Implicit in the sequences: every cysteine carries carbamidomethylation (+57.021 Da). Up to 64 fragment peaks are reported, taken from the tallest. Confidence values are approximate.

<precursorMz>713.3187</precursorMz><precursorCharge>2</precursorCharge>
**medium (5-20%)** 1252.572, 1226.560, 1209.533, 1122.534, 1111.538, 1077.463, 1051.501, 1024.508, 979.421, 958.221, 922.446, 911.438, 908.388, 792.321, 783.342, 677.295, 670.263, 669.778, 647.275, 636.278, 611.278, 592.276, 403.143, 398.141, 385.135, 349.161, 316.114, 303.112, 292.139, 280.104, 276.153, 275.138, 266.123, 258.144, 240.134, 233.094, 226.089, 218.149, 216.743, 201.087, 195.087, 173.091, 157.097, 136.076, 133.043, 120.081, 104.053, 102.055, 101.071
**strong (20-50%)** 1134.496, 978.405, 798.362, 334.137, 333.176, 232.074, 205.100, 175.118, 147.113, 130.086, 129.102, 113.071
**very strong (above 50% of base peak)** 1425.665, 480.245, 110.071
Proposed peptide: PGHGVWDSNWDR
Conf.: confident, 99%
Not ruled out: -
Molecular formula: C63H84N20O19
Calculated monoisotopic mass: 1424.6222 Da
Intensity explained: 21%
Backbone bonds with an ion: 7 of 11
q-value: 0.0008
Taxon: Rattus norvegicus
Measured neutral mass: 1424.623 Da
Ion assignments:
H immonium 110.071
y1 175.118
b3 292.139
b4 349.161
y10++ 636.278
y5 677.295
y6 792.321
y7 978.405
y8 1077.463
y9 1134.496

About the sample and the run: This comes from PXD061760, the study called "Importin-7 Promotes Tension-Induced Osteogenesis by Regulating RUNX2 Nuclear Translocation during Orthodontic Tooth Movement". This one is from Rattus norvegicus. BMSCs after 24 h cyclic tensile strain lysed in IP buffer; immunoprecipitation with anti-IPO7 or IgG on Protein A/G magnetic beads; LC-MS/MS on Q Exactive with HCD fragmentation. Sample details: material: bone marrow mesenchymal stem cells (lysate); pull-down: anti-IPO7 antibody; extract: immunoprecipitate. Proteolytic enzyme: trypsin. Data were collected on Q Exactive. Charge deconvolution was applied to those fragments whose charge was readable.